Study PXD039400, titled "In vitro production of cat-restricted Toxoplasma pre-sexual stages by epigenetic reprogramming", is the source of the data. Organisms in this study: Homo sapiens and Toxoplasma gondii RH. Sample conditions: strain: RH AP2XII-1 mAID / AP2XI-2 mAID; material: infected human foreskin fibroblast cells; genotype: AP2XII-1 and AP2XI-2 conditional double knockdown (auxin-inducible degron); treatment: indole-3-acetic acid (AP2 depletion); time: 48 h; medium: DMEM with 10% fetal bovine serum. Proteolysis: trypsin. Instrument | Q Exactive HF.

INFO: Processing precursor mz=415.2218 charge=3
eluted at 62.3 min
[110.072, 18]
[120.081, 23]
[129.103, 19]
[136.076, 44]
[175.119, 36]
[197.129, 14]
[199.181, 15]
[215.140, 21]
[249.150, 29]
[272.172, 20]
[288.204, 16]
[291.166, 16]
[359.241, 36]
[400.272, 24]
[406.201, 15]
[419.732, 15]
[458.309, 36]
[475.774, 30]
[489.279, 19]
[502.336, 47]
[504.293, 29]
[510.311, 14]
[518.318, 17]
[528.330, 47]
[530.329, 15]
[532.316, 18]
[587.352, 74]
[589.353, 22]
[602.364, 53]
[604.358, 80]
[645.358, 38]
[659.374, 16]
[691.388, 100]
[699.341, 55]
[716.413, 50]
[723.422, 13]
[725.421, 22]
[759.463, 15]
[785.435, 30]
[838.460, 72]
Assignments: Imm-F (120.081), Imm-Y (136.076), y1 (175.119), y2 (272.172), y3 (400.272), b3 (406.201), y6^2+ (419.732), y4 (528.330), y5 (691.388), y6 (838.460)
Hits:
* YLEFYQKPR [99%]
Modified residues: none | Precursor neutral mass: 1242.644 Da